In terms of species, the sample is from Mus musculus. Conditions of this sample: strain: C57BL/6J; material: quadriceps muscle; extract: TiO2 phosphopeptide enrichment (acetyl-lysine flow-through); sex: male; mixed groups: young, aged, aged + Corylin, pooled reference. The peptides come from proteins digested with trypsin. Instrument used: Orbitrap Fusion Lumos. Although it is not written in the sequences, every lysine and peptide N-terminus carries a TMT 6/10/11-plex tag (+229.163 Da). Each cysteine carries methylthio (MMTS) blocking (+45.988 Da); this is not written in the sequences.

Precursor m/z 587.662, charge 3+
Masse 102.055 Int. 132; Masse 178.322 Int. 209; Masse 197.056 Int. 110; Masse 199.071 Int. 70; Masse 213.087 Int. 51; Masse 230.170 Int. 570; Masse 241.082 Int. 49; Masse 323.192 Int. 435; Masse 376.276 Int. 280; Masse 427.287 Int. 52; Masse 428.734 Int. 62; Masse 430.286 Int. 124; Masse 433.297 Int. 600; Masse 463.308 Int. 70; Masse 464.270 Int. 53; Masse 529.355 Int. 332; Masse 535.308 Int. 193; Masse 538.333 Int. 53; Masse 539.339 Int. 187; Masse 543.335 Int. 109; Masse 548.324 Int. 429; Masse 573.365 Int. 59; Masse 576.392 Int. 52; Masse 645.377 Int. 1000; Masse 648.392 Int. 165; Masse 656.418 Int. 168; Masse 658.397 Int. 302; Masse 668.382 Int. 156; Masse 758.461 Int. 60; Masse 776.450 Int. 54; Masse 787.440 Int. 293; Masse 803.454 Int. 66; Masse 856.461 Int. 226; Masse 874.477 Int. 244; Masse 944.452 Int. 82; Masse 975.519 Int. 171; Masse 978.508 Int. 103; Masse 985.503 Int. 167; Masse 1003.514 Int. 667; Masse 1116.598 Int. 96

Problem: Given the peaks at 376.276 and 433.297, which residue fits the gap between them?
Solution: Between the peaks lies a gap of 57.021, matching glycine (G), for which the residue mass is 57.021.

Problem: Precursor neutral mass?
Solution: Multiplying (m/z − 1.00728) by 3 gives a neutral mass of 1759.964 Da.

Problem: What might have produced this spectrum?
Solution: SLVEESQ(+0.98)LPDGK (confidence 0.99)

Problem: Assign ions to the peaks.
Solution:
ion	m/z
y4	645.377
b7	1003.514
y2	433.297
whole tag	230.170
y4(2+)	323.192
y3	548.324
b3	529.355
b4	658.397
b5	787.440
y1	376.276
b6	874.477
b6-H2O	856.461
a7	975.519
b7-H2O	985.503
Imm-E	102.055
b2	430.286
b8	1116.598
y5	758.461
internal PD	213.087